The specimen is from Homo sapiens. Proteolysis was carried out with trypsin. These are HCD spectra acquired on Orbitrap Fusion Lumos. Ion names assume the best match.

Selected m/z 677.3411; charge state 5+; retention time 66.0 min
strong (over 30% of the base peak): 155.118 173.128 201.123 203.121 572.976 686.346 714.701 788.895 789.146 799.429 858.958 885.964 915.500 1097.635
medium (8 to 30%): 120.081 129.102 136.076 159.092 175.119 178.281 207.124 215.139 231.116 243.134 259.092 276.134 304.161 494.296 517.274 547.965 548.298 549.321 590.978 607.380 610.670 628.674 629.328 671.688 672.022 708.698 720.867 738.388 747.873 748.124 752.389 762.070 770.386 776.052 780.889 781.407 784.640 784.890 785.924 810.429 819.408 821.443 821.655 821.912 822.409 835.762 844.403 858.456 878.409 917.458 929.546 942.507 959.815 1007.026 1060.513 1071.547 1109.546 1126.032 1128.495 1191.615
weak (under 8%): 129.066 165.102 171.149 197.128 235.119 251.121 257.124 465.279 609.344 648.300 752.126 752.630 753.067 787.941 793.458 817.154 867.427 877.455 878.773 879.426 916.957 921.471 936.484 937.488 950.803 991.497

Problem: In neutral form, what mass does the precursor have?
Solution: It is 3381.669 Da, since (m/z − 1.00728) × 5 gives that value.

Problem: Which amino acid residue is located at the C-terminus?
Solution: Arginine, symbol R.

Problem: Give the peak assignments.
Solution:
* 175.12 = y_1+ +R
* 304.16 = y_2+ +E
* 629.33 = y_5+ +PVE
* 686.35 = y_6+ +G
* 799.43 = y_7+ +L
* 936.48 = y_8+ +H
* 517.27 = y_9++ +P
* 785.92 = y_14++
* 821.44 = y_15++ +A
* 547.97 = y_15+++
* 885.96 = y_16++ +E
* 590.98 = y_16+++
* 942.51 = y_17++ +I
* 628.67 = y_17+++
* 1007.03 = y_18++ +E
* 671.69 = y_18+++
* 1071.55 = y_19++ +E
* 714.70 = y_19+++
* 752.39 = y_20+++ +I
* 781.41 = y_21+++ +S
* 835.76 = y_22+++ +Y
* 878.77 = y_23+++ +E
* 921.47 = y_24+++ +K
* 959.82 = y_25+++ +D
* 231.12 = b_2+ +VM
* 878.41 = b_7+
* 1128.50 = b_9+ +YS
* 877.46 = y_16-NH3++
* 1109.55 = b_19-H2O++
* 203.12 = a_2+
* 120.08 = Imm-F
* 136.08 = Imm-Y
* 548.30 = y_15+++ iso1
* 672.02 = y_18+++ iso1
* 937.49 = y_8+ iso1

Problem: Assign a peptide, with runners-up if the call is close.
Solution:
1) VMFQDKEYSIEEIEAGRIPNPHLGPVEER, 99%